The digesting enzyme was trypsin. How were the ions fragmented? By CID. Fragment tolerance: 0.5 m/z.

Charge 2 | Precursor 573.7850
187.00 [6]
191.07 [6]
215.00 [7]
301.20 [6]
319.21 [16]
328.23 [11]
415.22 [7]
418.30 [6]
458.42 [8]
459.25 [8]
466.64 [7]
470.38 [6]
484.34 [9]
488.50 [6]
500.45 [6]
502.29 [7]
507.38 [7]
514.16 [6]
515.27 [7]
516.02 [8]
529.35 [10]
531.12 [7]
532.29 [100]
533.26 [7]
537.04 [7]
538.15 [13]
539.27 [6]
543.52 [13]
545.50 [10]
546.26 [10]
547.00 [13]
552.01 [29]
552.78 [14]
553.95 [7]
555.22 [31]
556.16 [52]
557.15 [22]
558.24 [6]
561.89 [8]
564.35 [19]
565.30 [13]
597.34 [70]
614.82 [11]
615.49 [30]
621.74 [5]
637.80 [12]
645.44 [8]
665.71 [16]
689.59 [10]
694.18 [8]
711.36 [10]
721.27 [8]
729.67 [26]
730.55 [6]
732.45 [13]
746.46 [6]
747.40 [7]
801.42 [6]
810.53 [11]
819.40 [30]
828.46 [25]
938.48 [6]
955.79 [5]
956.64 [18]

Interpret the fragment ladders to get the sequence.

The uncharged mass of the precursor at m/z 573.7850 (2+) is 1145.555 Da.

y series, reading in from the C-terminus, initial value water plus a proton (19.018):
y2 191.07: +172.05 = perhaps A + T, or D + G (order unknown)
y3 319.21: +128.14 = K/Q
y4 418.30: +99.09 = V
y5 532.29: +113.99 = N
y6 645.44: +113.15 = L/I
y7 732.45: +87.01 = S
y8 819.40: +86.95 = S
Step from the final y ion to the whole peptide (MH+): 327.16 = a gap, not read here

b fragments, read from the N-terminus, starting with one proton (1.007):
b2 215.00: +213.99 = perhaps D + V, or L/I + T (order unknown)
b3 328.23: +113.23 = L/I
b4 415.22: +86.99 = S
b5 502.29: +87.07 = S
b6 615.49: +113.20 = L/I
b8 828.46: +212.97 = perhaps G + R, or N + V (order unknown)
b9 956.64: +128.18 = K/Q
From the end of the b ladder to the whole peptide (MH+, less water): 171.91 = perhaps A + T, or D + G (order unknown)

That gives {213.99}LSSLNV(K/Q){172.05}; these steps do not settle the rest. Each L may be isoleucine.

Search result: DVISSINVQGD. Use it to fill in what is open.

The gap of 213.99 is DV, calculated 214.095.
The gap of 172.05 is GD, calculated 172.048.
Total: 1145.556 Da calculated, 1145.555 Da from the precursor.

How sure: 0.99
Explained peaks:
y2 191.07
b2 215.00
y3-18 301.20
y3 319.21
b3 328.23
b4 415.22
y4 418.30
b5-18 484.34
b5 502.29
y5-18 514.16
y5-17 515.27
y5 532.29
y5 isotope 533.26
b6-18 597.34
b6 615.49
y6 645.44
b7-18 711.36
y7 732.45
y8-18 801.42
b8-18 810.53
y8 819.40
b8 828.46
b9-18 938.48
b9 956.64